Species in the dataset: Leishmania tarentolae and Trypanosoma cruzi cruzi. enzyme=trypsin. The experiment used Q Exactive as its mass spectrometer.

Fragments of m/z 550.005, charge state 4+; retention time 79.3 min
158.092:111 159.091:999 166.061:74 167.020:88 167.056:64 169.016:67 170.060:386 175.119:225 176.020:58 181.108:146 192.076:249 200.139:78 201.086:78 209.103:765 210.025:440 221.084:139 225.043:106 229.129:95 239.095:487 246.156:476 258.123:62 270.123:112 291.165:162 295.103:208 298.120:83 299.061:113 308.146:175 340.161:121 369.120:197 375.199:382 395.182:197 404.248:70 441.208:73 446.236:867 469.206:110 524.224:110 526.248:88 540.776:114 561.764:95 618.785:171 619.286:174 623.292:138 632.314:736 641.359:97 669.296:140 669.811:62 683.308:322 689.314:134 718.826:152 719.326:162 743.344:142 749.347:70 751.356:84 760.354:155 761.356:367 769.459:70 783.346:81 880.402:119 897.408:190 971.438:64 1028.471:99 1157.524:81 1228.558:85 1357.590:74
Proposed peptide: AHWEVHHPGANEAEWAEAR
Conf.: near certain, 99%
Formula: C97H133N31O29; Calculated monoisotopic mass: 2195.9885 Da; Explained intensity: 63%; Cleavages seen: 16 of 18; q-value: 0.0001
Peak labels: y1-NH3 = 158.09, imm W = 159.09, y1 = 175.12, a2 = 181.11, int EA = 201.09, b2 = 209.10, y2-NH3 = 229.13, y2 = 246.16, int WA = 258.12, y5-NH3++ = 308.15, int PGAN = 340.16, y3 = 375.20, b3 = 395.18, y4 = 446.24, int PGANE = 469.21, b4 = 524.22, b9++ = 526.25, b10++ = 561.76, b11++ = 618.79, b11++ iso1 = 619.29, b5 = 623.29, y5 = 632.31, b12++ = 683.31, b13++ = 718.83, y13++ = 719.33, y6-H2O = 743.34, b6 = 760.35, y6 = 761.36, b14++ = 783.35, b7 = 897.41